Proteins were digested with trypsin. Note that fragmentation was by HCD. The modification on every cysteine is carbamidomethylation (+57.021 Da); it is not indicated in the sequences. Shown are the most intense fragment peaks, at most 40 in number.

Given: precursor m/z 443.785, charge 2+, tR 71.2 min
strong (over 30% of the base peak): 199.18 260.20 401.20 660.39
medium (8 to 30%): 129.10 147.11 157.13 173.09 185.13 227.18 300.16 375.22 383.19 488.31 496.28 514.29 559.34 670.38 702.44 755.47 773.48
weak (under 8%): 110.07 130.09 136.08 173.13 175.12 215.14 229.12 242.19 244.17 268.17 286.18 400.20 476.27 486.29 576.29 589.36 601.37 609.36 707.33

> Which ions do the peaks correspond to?
m/z 660.39: y6
m/z 199.18: a2
m/z 260.20: y2
m/z 401.20: int. TALD
m/z 227.18: b2
m/z 773.48: y7
m/z 157.13: int. AL-CO
m/z 147.11: y1
m/z 559.34: y5
m/z 375.22: y3
m/z 488.31: y4
m/z 173.09: int. TA
m/z 129.10: y1-H2O
m/z 300.16: int. ALD
m/z 755.47: y7-H2O
m/z 185.13: int. AL
m/z 609.36: b6-H2O
m/z 286.18: int. LTA
m/z 215.14: int. LT
m/z 242.19: y2-H2O
m/z 268.17: int. LTA-H2O
m/z 229.12: int. LD
m/z 130.09: y1-NH3

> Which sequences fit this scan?
LLTALDLK
Posterior probability: 99%
Not ruled out: nothing close

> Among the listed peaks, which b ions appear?
b2.

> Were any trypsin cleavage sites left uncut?
No, none.